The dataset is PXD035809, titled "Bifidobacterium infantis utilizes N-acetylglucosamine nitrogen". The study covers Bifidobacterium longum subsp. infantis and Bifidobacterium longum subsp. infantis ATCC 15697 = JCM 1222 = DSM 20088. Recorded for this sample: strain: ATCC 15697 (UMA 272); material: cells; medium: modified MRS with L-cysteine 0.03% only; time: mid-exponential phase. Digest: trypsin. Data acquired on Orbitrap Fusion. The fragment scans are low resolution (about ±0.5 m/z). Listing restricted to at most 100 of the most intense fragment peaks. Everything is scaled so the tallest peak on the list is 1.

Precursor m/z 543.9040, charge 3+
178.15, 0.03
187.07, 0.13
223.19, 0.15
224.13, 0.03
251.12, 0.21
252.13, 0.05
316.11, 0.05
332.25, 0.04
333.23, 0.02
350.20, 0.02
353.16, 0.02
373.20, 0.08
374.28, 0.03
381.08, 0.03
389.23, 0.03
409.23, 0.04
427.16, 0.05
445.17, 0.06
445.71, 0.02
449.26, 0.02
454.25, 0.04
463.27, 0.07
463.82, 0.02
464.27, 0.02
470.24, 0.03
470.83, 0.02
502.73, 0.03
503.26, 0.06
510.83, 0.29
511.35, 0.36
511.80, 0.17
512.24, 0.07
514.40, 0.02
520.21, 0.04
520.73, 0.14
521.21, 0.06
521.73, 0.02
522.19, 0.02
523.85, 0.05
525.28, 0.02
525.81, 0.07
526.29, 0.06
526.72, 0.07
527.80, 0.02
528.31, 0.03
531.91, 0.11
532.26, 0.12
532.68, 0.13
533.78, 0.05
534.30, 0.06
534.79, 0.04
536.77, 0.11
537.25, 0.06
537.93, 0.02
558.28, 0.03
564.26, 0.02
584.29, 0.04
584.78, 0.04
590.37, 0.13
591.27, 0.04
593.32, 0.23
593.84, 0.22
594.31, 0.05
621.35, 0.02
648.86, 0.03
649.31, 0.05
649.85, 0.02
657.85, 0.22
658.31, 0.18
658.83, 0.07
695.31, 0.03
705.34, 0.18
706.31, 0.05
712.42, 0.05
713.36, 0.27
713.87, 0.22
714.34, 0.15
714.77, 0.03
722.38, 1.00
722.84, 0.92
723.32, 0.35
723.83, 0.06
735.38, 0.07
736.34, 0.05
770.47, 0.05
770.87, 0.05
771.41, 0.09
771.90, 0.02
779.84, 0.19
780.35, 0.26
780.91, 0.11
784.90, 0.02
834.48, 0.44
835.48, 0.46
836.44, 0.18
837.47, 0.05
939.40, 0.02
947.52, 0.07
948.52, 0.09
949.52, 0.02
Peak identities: 389.23 -> y3, 503.26 -> y4, 590.37 -> y5, 705.34 -> y6, 536.77 -> y9++, 593.32 -> y10++, 657.85 -> y11++, 722.38 -> y12++, 779.84 -> y13++, 187.07 -> b2, 316.11 -> b3, 445.17 -> b4, 558.28 -> b5, 695.31 -> b6, 520.73 -> b9++, 713.36 -> y12-H2O++, 591.27 -> y5 13C, 706.31 -> y6 13C
Rank 1: ADEELHETDSNNQK, high
Modified residues: none; Theoretical neutral mass: 1628.6914 Da; Precursor mass error: -0.8 ppm; Share of listed intensity explained: 28%; Cleavages seen: 10 of 13; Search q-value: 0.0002; Organism: Bifidobacterium longum; Observed mass: 1628.690 Da